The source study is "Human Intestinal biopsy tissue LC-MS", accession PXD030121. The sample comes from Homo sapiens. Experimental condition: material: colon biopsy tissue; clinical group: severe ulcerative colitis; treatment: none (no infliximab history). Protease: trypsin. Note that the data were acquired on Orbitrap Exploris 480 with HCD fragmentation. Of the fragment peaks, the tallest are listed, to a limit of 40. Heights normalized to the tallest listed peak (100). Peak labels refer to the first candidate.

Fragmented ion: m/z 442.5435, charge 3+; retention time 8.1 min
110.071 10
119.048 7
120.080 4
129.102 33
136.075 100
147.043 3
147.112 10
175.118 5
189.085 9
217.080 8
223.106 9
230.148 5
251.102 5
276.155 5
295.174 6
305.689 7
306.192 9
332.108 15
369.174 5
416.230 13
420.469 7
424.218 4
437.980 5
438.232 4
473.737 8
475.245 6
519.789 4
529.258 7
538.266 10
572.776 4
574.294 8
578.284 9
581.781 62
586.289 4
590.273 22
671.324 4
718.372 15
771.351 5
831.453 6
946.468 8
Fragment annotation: {"imm(Y)": 136.075, "y10^2": 581.781, "y1-H2O": 129.102, "y5": 590.273, "y6": 718.372, "internal SED": 332.108, "y7^2": 416.230, "y9^2": 538.266, "y1": 147.112, "internal SE-CO": 189.085, "a2": 223.106, "y8^2": 473.737, "y8": 946.468, "internal SE": 217.080, "y9-H2O^2": 529.258, "y4": 475.245, "y7": 831.453, "b2": 251.102, "y2": 276.155, "y10-H2O^2": 572.776}
Likeliest peptide: YSEDLKDAQEK
Probability correct: 99%
Alternatives: nothing close
PTMs: none; Molecular formula: C56H88N14O23; Calculated monoisotopic mass: 1324.6147 Da; Mass error: -4.5 ppm; Share of listed intensity explained: 75%; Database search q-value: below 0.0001; Protein: Isoform 2 of Tropomyosin alpha-4 chain (TPM4, P67936-2); Measured neutral mass: 1324.609 Da; Stretches of unproven order: A8-Q9